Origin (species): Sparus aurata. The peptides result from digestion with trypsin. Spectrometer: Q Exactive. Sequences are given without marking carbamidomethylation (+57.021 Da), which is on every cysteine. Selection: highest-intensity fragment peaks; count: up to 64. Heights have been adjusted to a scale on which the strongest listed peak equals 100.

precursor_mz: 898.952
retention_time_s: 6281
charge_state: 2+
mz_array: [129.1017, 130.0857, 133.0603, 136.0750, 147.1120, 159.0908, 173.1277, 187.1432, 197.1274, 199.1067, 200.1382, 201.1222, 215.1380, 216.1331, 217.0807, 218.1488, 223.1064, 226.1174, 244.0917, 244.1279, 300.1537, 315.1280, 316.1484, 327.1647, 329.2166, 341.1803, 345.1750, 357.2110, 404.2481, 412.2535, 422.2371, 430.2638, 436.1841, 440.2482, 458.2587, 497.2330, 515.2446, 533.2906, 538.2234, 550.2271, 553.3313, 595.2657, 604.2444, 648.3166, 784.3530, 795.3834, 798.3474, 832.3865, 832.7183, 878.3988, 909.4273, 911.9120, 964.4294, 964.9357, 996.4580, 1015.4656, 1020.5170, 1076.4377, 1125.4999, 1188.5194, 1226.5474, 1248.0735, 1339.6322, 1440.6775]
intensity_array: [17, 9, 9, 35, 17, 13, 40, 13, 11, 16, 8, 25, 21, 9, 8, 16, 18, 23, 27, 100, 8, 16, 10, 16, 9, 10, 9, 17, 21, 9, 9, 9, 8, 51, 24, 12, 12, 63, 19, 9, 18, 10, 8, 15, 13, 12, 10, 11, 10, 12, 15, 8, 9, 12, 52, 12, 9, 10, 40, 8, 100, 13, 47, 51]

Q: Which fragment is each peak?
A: 147.1120 -> y1 +K; 218.1488 -> y2 +A; 404.2481 -> y4 +SV; 533.2906 -> y5 +E; 648.3166 -> y6 +D; 795.3834 -> y7 +F; 909.4273 -> y8 +N; 996.4580 -> y9 +S; 1125.4999 -> y10 +E; 1226.5474 -> y11 +T; 1339.6322 -> y12 +L; 1440.6775 -> y13 +T; 244.1279 -> b3 +SGV; 357.2110 -> b4 +L; 458.2587 -> b5 +T; 129.1017 -> y1-H2O; 130.0857 -> y1-NH3; 200.1382 -> y2-H2O; 201.1222 -> y2-NH3; 226.1174 -> b3-H2O; 440.2482 -> b5-H2O; 553.3313 -> b6-H2O; 216.1331 -> a3; 329.2166 -> a4; 430.2638 -> a5; 187.1432 -> int(LT-CO); 197.1274 -> int(LT-H2O); 215.1380 -> int(LT); 217.0807 -> int(ES); 316.1484 -> int(ESV)

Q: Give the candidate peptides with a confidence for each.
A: SGVLTLTESNFDESVAK
Match confidence: 99%
Other candidates: none